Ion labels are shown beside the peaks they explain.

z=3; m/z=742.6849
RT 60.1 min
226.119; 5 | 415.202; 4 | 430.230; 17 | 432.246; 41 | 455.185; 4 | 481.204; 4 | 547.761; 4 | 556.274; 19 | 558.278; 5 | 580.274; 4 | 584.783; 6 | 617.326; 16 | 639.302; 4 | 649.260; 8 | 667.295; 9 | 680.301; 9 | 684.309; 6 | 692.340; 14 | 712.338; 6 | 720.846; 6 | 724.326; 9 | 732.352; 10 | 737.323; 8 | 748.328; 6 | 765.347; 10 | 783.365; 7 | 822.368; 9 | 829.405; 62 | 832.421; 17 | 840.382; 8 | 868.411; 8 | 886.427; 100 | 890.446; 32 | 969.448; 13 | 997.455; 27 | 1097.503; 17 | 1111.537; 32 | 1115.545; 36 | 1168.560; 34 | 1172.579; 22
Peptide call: no peptide assigned

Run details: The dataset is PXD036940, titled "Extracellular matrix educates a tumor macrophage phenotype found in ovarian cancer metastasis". organism=Homo sapiens. The study asks whether the tumor extracellular matrix directly educates tumor-associated macrophage phenotypes in ovarian cancer omental metastasis. Patient metastatic tissues were decellularized, and their ECM composition was profiled by ECM-focused proteomics; these profiles were grouped into ECM composition groups and related to disease score and immune cell counts. Monocytes were then cultured on the decellularized tissues. Digestion of the proteins employed trypsin. The peptides were measured on Q Exactive.